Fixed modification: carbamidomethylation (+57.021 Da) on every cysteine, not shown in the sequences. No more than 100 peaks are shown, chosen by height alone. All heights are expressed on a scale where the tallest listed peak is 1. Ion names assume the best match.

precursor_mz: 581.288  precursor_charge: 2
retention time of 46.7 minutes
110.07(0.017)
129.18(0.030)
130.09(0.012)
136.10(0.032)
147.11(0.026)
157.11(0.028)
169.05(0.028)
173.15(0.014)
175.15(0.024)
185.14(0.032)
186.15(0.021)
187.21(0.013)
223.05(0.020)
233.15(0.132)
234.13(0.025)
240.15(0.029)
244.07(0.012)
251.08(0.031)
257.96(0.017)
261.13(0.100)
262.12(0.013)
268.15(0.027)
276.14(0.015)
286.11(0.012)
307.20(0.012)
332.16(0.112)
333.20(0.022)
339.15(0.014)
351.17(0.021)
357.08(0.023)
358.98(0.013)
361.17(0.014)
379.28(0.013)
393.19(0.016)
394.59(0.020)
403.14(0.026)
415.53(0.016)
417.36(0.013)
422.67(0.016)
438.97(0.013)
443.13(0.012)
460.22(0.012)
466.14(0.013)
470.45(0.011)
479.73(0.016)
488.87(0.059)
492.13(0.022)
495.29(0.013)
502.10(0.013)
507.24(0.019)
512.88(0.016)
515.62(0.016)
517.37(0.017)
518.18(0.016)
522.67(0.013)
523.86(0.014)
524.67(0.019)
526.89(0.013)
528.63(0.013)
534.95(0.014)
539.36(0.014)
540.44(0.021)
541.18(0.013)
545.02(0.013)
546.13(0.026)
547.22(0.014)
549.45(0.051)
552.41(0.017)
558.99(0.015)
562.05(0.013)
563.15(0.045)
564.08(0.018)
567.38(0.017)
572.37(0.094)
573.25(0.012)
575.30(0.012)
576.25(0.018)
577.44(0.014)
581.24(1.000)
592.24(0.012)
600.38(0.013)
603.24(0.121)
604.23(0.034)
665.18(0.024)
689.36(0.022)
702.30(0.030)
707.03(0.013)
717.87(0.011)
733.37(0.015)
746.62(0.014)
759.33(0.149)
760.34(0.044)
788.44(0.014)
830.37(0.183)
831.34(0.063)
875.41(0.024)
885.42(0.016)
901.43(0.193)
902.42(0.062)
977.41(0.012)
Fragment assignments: 901.43 is y10 | 830.37 is y9 | 759.33 is y8 | 233.15 is a2 | 603.24 is y6 | 332.16 is b3 | 261.13 is b2 | 572.37 is p-H2O^2+ | 831.34 is y9 isotope | 902.42 is y10 isotope | 760.34 is y8 isotope | 604.23 is y6 isotope | 702.30 is y7 | 157.11 is y1-H2O | 403.14 is b4 | 546.13 is y5 | 175.15 is y1 | 361.17 is y3 | 541.18 is b6-H2O | 460.22 is b5 | 286.11 is y2-H2O
Proposed sequence: M[Oxidation]LAAGVGGQGER
Certainty: 0.99
Other candidates: n/a
Modified residues: oxidation on M1; Elemental formula: C46H80N16O17S; Intensity explained: 38%; Measured neutral mass: 1160.561 Da; Order taken from the database: M1-L2, G8-Q9, G10-E11

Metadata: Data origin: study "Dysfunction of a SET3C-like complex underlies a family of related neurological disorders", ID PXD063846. Species: Mus musculus. Protease for the digest: trypsin. Ions fragmented via HCD. Fragment masses are of low resolution, good to about 0.5 m/z.